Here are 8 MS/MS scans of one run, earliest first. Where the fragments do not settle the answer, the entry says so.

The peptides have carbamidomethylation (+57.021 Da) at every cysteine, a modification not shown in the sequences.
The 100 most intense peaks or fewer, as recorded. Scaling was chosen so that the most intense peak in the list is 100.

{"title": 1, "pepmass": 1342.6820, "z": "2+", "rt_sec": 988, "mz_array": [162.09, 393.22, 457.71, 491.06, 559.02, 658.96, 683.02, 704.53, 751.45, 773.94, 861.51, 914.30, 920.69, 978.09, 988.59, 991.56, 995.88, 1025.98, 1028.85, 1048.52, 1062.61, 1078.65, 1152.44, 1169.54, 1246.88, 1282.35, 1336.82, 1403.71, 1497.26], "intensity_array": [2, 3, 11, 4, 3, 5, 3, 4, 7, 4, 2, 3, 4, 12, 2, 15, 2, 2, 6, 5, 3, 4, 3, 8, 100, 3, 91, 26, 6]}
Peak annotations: y7 920.69 | y8 991.56 | y9 1062.61 | b13 1336.82
Proposed sequence: SVGIVTTTRVNHATPSAAYAHCVDR selected as M+1
Confidence: tentative
Next best: AVMEQSGAWVQLSQKPDGINLQER (speculative)
The evidence is split between these peptides.
Measured neutral mass: 2683.349 Da (M+1 peak)

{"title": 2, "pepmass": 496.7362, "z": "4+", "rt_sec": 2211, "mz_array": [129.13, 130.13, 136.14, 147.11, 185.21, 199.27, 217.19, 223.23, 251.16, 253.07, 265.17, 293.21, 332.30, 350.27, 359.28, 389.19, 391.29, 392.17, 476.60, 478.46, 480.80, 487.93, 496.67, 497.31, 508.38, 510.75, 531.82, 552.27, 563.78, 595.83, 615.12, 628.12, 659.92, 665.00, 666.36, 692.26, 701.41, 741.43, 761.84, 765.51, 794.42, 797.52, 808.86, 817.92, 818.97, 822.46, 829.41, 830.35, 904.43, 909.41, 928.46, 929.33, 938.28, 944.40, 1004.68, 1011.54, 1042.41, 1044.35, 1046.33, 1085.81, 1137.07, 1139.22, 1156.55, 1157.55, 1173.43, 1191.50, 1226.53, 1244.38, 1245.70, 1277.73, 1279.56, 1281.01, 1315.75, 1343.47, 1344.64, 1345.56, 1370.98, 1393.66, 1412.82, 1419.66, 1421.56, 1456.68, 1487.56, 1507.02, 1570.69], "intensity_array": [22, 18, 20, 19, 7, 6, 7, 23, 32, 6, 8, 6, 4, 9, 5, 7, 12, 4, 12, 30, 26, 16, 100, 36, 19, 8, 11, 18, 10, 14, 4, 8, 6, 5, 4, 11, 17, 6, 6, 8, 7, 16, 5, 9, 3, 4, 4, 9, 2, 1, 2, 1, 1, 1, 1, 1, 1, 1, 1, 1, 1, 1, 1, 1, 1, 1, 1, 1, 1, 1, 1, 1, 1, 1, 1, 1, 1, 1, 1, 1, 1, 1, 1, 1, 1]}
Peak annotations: y1 147.11 | y3 391.29 | y6 692.26 | y7 829.41 | y8 928.46 | y9 3+ 359.28 | y10 2+ 595.83 | y11 2+ 659.92 | y12 3+ 478.46 | y14 2+ 817.92 | b2 251.16 | b3 350.27 | b5 552.27 | b6 666.36 | b7 794.42 | b8 909.41 | b13 2+ 761.84 | b13 3+ 508.38 | b14 2+ 797.52 | y1-H2O 129.13 | y13-H2O 2+ 765.51 | y14-H2O 2+ 808.86 | b3-H2O 332.30 | a2 223.23 | y3 isotope 392.17
Proposed sequence: HLVSN(+0.98)NKDM(+15.99)VHDDAPFK
Confidence: good
Next best: HLVSNN(+0.98)KDM(+15.99)VHDDAPFK (speculative)
Too few site-determining ions to place the modification firmly.
Measured neutral mass: 1982.916 Da

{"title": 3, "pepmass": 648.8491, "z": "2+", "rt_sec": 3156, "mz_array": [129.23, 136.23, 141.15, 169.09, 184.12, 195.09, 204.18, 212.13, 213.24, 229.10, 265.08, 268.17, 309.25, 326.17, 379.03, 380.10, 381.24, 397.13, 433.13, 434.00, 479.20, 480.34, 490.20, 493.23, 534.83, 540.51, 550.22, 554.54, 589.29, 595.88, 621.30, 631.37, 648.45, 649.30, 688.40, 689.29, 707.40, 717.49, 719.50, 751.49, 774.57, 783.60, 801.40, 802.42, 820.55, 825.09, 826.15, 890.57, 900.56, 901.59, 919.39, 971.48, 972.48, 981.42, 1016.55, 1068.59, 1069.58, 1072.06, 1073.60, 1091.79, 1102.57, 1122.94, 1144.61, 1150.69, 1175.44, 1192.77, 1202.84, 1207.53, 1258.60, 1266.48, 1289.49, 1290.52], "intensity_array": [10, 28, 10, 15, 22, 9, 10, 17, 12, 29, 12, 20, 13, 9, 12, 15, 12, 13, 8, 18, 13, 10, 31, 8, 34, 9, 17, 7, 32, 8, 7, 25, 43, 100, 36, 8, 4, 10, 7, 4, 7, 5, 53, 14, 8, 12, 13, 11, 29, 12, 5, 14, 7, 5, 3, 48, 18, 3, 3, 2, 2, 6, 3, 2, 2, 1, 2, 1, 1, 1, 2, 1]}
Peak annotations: y2 204.18 | y4 433.13 | y5 490.20 | y6 589.29 | y7 688.40 | y8 801.40 | y9 900.56 | y10 971.48 | y11 1068.59 | y11 2+ 534.83 | b2 229.10 | b3 326.17 | b4 397.13 | b12 1150.69 | b2-NH3 212.13 | b3-NH3 309.25 | b4-NH3 380.10 | b5-NH3 479.20 | y7 isotope 689.29 | y8 isotope 802.42 | y9 isotope 901.59 | y10 isotope 972.48 | y11 isotope 1069.58
Proposed sequence: NNPAVLVVGNN(+0.98)GK
Confidence: good
Next best: NNPAVLVVGN(+0.98)NGK (speculative)
Too few site-determining ions to place the modification firmly.
Measured neutral mass: 1295.684 Da

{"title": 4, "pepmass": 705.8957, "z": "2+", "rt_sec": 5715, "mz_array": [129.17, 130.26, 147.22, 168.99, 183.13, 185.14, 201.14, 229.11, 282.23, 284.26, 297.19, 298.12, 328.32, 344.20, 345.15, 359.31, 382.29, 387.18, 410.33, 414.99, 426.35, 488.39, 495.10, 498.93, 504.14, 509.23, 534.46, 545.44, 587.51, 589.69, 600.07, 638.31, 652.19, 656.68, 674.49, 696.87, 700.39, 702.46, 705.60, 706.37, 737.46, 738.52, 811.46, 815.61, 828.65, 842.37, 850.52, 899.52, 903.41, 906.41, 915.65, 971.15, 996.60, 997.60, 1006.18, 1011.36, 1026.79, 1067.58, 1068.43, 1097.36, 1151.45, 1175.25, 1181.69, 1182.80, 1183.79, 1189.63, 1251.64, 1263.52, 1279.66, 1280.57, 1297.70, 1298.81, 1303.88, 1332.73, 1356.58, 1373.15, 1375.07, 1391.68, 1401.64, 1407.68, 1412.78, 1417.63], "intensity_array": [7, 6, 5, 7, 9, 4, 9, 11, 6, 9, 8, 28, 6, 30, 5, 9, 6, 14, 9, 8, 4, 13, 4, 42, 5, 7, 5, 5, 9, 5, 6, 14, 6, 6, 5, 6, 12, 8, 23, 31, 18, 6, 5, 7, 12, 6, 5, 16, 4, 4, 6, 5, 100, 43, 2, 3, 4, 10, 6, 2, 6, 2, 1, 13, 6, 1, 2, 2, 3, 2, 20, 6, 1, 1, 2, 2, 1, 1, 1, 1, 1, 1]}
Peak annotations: y1 147.22 | y3 359.31 | y4 488.39 | y5 587.51 | y6 700.39 | y7 828.65 | y8 899.52 | y9 996.60 | y9 2+ 498.93 | y10 1067.58 | y10 2+ 534.46 | y11 1182.80 | y12 1297.70 | b2 229.11 | b3 344.20 | b11 1151.45 | y1-H2O 129.17 | y7-NH3 811.46 | y12-H2O 1279.66 | b9-NH3 906.41 | a2 201.14 | a4 387.18 | b4 or y7 2+ 414.99 | prec-H2O 2+ 696.87 | y9 isotope 997.60 | y10 isotope 1068.43 | y11 isotope 1183.79 | y12-H2O isotope 1280.57 | y12 isotope 1298.81
Proposed sequence: IS(+27.99)DAPAQIVEVLK
Confidence: good
Measured neutral mass: 1409.777 Da

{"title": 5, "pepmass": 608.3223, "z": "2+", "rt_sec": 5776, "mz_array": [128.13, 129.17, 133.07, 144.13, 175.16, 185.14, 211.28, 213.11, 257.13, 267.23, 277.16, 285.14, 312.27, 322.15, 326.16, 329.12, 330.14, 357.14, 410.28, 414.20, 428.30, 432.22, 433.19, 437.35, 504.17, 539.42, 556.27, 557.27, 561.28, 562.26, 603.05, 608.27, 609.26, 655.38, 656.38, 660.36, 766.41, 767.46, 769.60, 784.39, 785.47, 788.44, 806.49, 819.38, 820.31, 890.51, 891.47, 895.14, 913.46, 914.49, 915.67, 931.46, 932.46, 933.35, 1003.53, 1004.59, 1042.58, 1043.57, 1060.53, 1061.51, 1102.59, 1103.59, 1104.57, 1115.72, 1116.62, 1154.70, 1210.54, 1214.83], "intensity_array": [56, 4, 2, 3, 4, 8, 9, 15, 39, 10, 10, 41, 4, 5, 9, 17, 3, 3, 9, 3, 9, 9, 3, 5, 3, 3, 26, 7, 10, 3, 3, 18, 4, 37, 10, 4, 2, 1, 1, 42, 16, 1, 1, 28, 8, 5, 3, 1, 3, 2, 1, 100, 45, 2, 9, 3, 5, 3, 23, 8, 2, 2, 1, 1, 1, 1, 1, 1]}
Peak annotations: y1 175.16 | y3 329.12 | y4 428.30 | y5 556.27 | y6 655.38 | y7 784.39 | y8 931.46 | y9 1060.53 | b2 285.14 | b3 432.22 | b4 561.28 | b5 660.36 | b6 788.44 | y3-NH3 312.27 | y4-H2O 410.28 | y5-NH3 539.42 | y7-H2O 766.41 | y8-H2O 913.46 | y9-H2O 1042.58 | b2-H2O 267.23 | b3-H2O 414.20 | a1 128.13 | a2 257.13 | b3 isotope 433.19 | y5 isotope 557.27 | b4 isotope 562.26 | y6 isotope 656.38 | y7 isotope 785.47 | y8 isotope 932.46 | y9 isotope 1061.51
Proposed sequence: (+42.01)-LEFEVQVGPR
Confidence: fair
Measured neutral mass: 1214.630 Da

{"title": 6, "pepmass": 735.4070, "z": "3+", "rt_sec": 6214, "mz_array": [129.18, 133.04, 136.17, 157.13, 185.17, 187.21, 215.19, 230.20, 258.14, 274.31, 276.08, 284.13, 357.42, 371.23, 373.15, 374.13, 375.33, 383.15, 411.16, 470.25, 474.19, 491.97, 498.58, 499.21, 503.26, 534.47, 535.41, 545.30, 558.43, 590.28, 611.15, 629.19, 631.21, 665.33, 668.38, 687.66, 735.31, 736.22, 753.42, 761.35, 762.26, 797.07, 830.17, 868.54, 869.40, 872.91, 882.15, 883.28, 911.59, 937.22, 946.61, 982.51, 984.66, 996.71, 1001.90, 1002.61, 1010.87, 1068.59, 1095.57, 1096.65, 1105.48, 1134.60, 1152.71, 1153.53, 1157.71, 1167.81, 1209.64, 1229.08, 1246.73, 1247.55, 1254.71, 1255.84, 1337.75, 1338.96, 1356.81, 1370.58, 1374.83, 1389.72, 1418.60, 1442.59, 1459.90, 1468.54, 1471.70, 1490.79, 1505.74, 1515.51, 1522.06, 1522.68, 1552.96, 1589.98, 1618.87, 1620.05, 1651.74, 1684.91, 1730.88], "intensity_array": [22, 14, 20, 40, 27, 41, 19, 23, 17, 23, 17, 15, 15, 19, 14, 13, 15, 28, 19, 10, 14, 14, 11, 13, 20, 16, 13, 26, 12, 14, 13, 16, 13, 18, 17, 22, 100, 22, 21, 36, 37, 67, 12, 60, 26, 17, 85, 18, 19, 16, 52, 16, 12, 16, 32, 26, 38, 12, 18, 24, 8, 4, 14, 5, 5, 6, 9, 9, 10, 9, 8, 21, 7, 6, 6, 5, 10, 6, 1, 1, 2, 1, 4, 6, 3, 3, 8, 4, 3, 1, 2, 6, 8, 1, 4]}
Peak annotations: no assignments
Proposed sequence: not identified
Measured neutral mass: 2203.199 Da

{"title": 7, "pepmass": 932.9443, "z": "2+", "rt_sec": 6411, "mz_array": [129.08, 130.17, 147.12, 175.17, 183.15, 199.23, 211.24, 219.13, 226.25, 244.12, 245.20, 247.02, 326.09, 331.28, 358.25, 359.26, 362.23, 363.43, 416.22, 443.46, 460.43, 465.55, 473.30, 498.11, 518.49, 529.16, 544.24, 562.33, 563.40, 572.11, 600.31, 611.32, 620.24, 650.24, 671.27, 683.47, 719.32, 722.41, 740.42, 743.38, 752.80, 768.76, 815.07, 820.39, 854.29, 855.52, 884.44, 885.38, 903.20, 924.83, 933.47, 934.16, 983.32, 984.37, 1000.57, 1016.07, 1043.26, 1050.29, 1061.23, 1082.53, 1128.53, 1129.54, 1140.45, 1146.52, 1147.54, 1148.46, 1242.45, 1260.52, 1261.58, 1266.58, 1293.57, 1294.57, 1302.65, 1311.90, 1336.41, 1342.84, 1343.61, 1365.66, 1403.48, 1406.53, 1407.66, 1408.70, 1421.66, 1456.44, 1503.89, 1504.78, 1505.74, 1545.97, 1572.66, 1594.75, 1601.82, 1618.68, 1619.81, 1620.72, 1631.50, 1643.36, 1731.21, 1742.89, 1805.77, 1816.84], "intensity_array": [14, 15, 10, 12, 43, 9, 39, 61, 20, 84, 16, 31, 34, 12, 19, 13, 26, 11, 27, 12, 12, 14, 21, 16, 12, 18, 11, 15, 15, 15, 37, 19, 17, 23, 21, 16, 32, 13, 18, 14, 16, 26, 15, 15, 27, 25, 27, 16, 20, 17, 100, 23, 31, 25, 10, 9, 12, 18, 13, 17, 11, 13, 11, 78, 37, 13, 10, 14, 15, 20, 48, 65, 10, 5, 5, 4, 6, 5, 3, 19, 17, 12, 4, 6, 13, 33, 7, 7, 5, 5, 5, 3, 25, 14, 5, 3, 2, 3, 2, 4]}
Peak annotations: y1 147.12 | y2 244.12 | y5 620.24 | y7 854.29 | y8 983.32 | y9 1146.52 | y10 1293.57 | y11 1406.53 | y12 1503.89 | y13 1618.68 | b2 247.02 | b3 362.23 | b5 572.11 | b6 719.32 | b11 1302.65 | b12 1403.48 | y1-H2O 129.08 | y2-H2O 226.25 | y9-H2O 1128.53 | y9-NH3 1129.54 | y13-NH3 1601.82 | a2 219.13 | a5 544.24 | y9 isotope 1147.54 | y11 isotope 1407.66
Proposed sequence: FVDPLFYEYAGTW(+31.99)PK
Confidence: good
Measured neutral mass: 1863.874 Da

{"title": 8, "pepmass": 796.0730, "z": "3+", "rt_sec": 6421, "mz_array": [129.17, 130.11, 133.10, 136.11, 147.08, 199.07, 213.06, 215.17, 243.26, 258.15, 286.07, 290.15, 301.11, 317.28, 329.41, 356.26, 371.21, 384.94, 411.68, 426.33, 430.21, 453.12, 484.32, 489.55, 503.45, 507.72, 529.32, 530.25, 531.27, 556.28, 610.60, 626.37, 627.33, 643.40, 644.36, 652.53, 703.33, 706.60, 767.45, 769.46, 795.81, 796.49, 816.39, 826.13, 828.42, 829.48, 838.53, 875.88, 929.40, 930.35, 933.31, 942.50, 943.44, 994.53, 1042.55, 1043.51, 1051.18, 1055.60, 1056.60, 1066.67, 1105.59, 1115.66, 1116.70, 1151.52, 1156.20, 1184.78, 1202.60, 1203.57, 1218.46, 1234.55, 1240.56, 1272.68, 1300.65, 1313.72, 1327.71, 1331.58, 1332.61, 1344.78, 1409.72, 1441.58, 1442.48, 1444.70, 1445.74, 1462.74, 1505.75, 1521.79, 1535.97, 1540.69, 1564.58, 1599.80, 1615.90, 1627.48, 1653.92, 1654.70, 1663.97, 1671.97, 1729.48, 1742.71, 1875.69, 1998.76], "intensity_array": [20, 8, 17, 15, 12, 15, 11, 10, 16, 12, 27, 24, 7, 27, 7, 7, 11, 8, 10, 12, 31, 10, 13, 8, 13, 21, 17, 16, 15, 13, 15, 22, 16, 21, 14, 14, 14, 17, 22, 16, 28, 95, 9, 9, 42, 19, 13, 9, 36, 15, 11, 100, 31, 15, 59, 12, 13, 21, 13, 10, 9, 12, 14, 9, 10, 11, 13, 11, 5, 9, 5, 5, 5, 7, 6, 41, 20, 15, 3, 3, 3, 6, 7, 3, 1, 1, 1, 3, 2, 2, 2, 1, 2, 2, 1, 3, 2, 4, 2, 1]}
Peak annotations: y1 147.08 | y3 317.28 | y4 430.21 | y5 529.32 | y6 643.40 | y8 828.42 | y9 942.50 | y10 1055.60 | y12 1344.78 | y17 2+ 994.53 | y18 2+ 1051.18 | b3 286.07 | b9 1042.55 | b10 1202.60 | b11 1331.58 | b12 1444.70 | y6-NH3 626.37 | y12-NH3 1327.71 | b13-H2O 1540.69 | a3 258.15 | a4 371.21 | b8 or b16 2+ 929.40 | imm Y 136.11 | y8 isotope 829.48 | y9 isotope 943.44 | b9 isotope 1043.51 | y10 isotope 1056.60 | b10 isotope 1203.57 | b11 isotope 1332.61 | b12 isotope 1445.74
Proposed sequence: N(+0.98)GLLTEHYICEINGQNVIGLK
Confidence: firm
Measured neutral mass: 2385.197 Da

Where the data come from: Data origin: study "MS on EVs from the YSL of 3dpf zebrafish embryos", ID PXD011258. The sample is from Danio rerio. The study characterises extracellular vesicles (exosomes) in zebrafish using CD63-pHluorin as a marker. EVs from cultured zebrafish fibroblasts were profiled first. Then EVs from dissociated 3 dpf embryos expressing CD63-pHluorin in the yolk syncytial layer were enriched by GFP-trap and compared with a background pull-down from non-expressing control embryos. Protease for the digest: trypsin. Spectra were recorded on LTQ Orbitrap using HCD fragmentation. Fragment masses are of low resolution, good to about 0.5 m/z.